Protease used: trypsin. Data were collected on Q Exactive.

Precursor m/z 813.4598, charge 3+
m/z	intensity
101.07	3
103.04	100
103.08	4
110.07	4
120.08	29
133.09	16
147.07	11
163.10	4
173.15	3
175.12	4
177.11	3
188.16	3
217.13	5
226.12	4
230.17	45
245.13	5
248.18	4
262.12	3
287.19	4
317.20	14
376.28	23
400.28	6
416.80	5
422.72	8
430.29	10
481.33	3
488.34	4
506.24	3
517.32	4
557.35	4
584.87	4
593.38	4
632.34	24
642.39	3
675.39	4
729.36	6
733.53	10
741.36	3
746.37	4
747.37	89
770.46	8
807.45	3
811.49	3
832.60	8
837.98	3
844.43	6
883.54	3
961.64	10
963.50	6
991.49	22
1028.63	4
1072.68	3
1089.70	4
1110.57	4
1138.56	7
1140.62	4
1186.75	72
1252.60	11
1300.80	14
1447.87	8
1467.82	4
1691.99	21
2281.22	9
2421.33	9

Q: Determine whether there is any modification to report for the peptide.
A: Yes. To be listed: a TMT 6/10/11-plex tag on the N-terminus, a TMT 6/10/11-plex tag on K14 and a TMT 6/10/11-plex tag on K15.

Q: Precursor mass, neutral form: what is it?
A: 2437.358 Da, which is the difference m/z − 1.00728 multiplied by 3.

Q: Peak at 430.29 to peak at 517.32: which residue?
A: gap=87.03; residue=serine (S); residue mass=87.03

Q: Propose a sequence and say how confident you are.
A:
1. (+229.16)-SISDDPFFNPQEVK(+229.16)K(+229.16) 90%

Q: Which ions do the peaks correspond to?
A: 101.07 immonium Q, 120.08 immonium F, 217.13 int. PF-CO, 226.12 int. PQ, 230.17 whole tag, 245.13 int. PF, 262.12 int. FN, 317.20 b1, 376.28 y1, 416.80 y3++, 430.29 b2, 481.33 y4++, 506.24 int. PFFN, 517.32 b3, 584.87 y6-H2O++, 632.34 b4, 642.39 y7-NH3++, 729.36 b5-H2O, 733.53 y2, 747.37 b5, 807.45 p-H2O+++, 811.49 int. PQEVK(+229.16), 832.60 y3, 837.98 y10-NH3++, 844.43 b6, 961.64 y4, 963.50 a7, 991.49 b7, 1072.68 y5-NH3, 1089.70 y5, 1110.57 a8, 1138.56 b8, 1186.75 y6, 1252.60 b9, 1300.80 y7, 1447.87 y8, 1691.99 y10

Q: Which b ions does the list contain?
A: b1, b2, b3, b4, b5, b6, b7, b8 and b9.

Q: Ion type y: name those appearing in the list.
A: y1, y2, y3, y4, y5, y6, y7, y8 and y10.

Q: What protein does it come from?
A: DUF3899 domain-containing protein (GF572_13780, A0A6A8G1Q9), residues 78 to 92 (not unique: other genes encoding it, 8).

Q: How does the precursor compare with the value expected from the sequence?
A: Calc. m/z 813.4560, error +4.7 ppm.